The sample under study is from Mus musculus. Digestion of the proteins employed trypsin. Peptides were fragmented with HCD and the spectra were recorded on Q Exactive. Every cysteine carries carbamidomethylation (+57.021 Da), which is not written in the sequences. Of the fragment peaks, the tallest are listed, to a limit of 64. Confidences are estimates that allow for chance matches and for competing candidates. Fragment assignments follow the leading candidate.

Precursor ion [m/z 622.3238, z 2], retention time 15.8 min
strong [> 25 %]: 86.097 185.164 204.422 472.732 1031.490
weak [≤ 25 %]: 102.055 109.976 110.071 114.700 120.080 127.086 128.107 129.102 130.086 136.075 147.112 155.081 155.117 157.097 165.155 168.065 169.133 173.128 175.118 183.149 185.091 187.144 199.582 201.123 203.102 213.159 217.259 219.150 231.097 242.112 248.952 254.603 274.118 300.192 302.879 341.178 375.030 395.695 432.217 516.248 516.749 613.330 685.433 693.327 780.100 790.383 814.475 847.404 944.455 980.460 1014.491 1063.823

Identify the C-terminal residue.
That is arginine (R).

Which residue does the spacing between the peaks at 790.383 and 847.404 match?
It works out to 57.021, which fits glycine (G) (residue mass 57.021).

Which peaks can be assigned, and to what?
- y(1), 175.118
- y(3), 432.217
- y(5), 693.327
- y(6), 790.383
- y(6)^2+, 395.695
- y(7), 847.404
- y(8), 944.455
- y(8)^2+, 472.732
- y(9), 1031.490
- y(9)^2+, 516.248
- b(2), 213.159
- b(3), 300.192
- a(2), 185.164
- internal PG-CO, 127.086
- internal PG, 155.081
- internal SP-CO, 157.097
- internal IS-CO, 173.128
- internal SP, 185.091
- internal IS, 201.123
- internal SPG, 242.112
- Imm-L/I, 86.097
- Imm-E, 102.055
- Imm-F, 120.080
- y(9)^2+ isotope, 516.749

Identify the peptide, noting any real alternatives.
1. VISPGPNFQER (prob. 99%)

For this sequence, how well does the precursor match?
Calc. m/z 622.3251, error -2.1 ppm.

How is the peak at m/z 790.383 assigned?
For m/z 790.383, the assignment is y(6): the last 6 residues (PNFQER), charge 1+.